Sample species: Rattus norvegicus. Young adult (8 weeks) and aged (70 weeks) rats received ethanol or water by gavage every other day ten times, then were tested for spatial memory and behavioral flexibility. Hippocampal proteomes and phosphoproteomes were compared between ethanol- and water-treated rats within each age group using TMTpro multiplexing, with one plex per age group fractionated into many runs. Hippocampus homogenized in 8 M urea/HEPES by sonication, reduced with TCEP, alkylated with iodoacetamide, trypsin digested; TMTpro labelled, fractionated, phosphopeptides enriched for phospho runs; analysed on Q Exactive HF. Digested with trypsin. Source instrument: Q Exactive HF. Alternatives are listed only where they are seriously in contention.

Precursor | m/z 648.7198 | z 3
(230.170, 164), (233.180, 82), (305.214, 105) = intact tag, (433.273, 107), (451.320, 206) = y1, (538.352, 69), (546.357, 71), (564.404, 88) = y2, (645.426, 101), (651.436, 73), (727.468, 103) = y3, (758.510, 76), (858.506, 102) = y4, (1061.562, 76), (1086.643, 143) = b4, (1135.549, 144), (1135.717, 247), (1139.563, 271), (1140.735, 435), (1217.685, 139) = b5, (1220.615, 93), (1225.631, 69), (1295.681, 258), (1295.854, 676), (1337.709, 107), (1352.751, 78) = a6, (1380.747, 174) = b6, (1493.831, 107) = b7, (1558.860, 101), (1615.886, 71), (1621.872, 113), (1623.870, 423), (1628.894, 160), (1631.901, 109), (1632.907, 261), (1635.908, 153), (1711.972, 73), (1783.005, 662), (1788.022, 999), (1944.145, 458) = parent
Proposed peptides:
1) [+304.2071]-GK[+304.2071]YEMYLK[+304.2071], probability 90%
Chemical formula: C72[13C]21H149N13[15N]6O22S | Calculated monoisotopic mass: 1943.1372 Da | Precursor mass error: +0.2 ppm | Share of listed intensity explained: 21% | Backbone bonds with an ion: 4 of 7 | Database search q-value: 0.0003 | Protein match: Inter-alpha-trypsin inhibitor heavy chain H3 (Itih3, Q63416) | Residues: 165-172 | Neutral mass: 1943.138 Da | Order taken from the database: G1-E4